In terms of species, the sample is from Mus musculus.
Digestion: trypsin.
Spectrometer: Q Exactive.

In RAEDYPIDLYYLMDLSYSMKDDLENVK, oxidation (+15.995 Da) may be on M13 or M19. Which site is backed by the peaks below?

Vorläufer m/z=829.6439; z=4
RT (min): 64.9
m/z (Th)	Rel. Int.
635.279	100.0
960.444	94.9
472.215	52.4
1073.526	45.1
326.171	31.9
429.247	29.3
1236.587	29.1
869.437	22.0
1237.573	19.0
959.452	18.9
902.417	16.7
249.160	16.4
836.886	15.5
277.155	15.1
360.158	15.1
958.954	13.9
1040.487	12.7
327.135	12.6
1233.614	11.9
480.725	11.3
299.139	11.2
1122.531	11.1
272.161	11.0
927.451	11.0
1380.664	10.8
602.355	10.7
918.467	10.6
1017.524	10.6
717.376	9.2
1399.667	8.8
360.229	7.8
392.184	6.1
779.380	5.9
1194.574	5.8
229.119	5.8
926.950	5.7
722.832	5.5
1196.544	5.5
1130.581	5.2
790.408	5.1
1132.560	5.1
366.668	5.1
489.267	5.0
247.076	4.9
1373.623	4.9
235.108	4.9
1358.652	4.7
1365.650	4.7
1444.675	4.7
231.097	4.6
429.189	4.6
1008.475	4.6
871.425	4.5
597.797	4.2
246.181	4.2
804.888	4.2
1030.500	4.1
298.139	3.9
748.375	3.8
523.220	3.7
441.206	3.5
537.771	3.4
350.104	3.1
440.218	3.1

A modification at M19 accounts for y13++ at 779.380, y14++ at 836.886 and y10 at 1194.574, whereas one at M13 does not. The peptide is RAEDYPIDLYYLMDLSYSM(+15.99)KDDLENVK; the site is M19.

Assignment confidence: 0.99
Interpreted peaks: 229.119 [int ID], 246.181 [y2], 247.076 [int MD], 249.160 [int LY-CO], 277.155 [int LY], 299.139 [int YY-CO], 326.171 [int PID], 327.135 [int YY], 360.158 [int LMD], 360.229 [y3], 366.668 [b6++], 392.184 [int DLY], 440.218 [int LYY], 472.215 [b4], 480.725 [b8++], 489.267 [y4], 523.220 [int YLMD], 597.797 [y10++], 602.355 [y5], 635.279 [b5], 717.376 [y6], 722.832 [y12++], 779.380 [y13++], 804.888 [y14-CH4SO++], 836.886 [y14++], 902.417 [y15++], 926.950 [y16-CH4SO++], 927.451 [b15-H2O++], 958.954 [y16++], 959.452 [y16++ isotope], 960.444 [b8], 1040.487 [y17++], 1073.526 [b9], 1194.574 [y10], 1236.587 [b10], 1380.664 [y12-CH4SO], 1399.667 [b11], 1444.675 [y12]